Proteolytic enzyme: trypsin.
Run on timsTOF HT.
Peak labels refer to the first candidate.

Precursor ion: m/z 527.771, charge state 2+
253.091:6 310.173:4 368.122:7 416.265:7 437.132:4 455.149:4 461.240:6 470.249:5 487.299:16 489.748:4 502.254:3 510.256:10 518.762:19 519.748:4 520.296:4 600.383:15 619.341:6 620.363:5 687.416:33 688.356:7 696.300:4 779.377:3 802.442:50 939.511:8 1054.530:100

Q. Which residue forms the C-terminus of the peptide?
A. That is arginine (R).

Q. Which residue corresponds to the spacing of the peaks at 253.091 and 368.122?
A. The gap amounts to 115.031; the matching residue is aspartate (D) at residue mass 115.027.

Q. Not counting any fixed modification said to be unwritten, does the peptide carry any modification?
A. Modifications to report: none.

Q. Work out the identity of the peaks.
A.
m/z 253.091: b2
m/z 368.122: b3
m/z 416.265: y4
m/z 455.149: b4
m/z 461.240: y9-H2O++
m/z 470.249: y9++
m/z 487.299: y5
m/z 518.762: precursor-H2O++
m/z 600.383: y6
m/z 687.416: y7
m/z 696.300: b7
m/z 802.442: y8
m/z 939.511: y9
m/z 1054.530: precursor

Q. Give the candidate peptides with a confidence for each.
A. DHDSLAGLAR (99%)